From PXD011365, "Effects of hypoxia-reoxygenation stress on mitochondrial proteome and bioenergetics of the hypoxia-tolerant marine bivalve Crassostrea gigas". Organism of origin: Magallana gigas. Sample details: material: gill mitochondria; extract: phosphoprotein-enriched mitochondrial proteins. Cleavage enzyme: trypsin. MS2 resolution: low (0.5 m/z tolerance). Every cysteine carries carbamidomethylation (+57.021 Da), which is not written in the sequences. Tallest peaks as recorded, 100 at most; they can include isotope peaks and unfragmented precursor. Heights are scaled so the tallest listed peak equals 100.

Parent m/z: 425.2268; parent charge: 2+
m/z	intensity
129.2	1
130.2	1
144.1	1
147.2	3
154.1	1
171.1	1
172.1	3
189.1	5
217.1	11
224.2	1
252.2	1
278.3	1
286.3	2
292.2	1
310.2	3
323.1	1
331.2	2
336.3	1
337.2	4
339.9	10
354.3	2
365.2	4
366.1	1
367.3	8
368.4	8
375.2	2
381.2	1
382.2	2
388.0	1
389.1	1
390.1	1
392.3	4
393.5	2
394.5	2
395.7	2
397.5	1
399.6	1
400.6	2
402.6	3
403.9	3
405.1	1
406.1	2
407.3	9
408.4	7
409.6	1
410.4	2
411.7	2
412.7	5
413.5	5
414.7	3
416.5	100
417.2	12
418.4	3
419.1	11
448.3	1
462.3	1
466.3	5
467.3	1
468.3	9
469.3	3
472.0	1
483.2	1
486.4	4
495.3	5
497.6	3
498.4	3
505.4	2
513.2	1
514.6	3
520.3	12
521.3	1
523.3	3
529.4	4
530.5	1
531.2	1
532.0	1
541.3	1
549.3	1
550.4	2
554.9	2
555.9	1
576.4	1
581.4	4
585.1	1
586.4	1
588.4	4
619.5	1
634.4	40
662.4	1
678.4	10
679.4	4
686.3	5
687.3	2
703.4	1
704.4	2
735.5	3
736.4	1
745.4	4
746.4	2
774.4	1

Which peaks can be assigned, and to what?
y1 +K at 147.2 | y2 +Y at 310.2 | y3 +G at 367.3 | y4 +T at 468.3 | y5 +I at 581.4 | y6 +P at 678.4 | y6^2 at 339.9 | y7 +G at 735.5 | y7^2 at 368.4 | b2 +NG at 172.1 | b4-NH3 at 365.2 | b5-NH3 at 466.3 | b6-NH3 at 523.3 | b7-NH3 at 686.3 | precursor-H2O^2 at 416.5 | b4-NH3 iso1 at 366.1 | b5-NH3 iso1 at 467.3 | y4 iso1 at 469.3 | y6 iso1 at 679.4 | b7-NH3 iso1 at 687.3 | y7 iso1 at 736.4

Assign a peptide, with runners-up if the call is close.
NGPITGYK - 99%

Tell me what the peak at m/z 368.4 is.
Ion y7^2 is the peak at m/z 368.4: the last 7 residues (GPITGYK), charge 2+.